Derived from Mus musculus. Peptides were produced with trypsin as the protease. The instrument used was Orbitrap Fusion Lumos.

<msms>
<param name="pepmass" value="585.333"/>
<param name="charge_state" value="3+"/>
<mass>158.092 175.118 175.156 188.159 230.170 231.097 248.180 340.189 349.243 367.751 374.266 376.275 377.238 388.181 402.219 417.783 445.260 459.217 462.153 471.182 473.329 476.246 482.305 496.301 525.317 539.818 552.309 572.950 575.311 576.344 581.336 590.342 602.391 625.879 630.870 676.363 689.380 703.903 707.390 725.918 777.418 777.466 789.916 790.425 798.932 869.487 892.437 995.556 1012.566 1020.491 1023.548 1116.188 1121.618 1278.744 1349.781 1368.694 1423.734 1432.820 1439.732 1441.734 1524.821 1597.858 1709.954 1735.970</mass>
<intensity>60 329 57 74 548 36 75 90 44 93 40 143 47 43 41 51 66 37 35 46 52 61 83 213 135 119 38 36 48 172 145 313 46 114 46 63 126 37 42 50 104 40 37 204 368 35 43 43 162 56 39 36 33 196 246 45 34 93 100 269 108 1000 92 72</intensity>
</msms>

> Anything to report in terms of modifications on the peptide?
Yes, it carries a TMT 6/10/11-plex tag on the N-terminus and a TMT 6/10/11-plex tag on K2.

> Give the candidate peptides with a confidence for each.
[TMT6plex]-FK[TMT6plex]QESTVATER
Est. probability: 0.99
Other contenders: nothing close

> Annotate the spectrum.
y1-NH3	158.092
y1	175.118
intact tag	230.170
a1	349.243
b2++	367.751
b1	377.238
y3-NH3	388.181
y4-NH3	459.217
y4	476.246
b4++	496.301
b5++	539.818
y5	575.311
b6-H2O++	581.336
b6++	590.342
b7-H2O++	630.870
y6	676.363
y10++	689.380
b9++	725.918
y8	892.437
y9	1020.491
b7	1278.744
b8	1349.781
b9-H2O	1432.820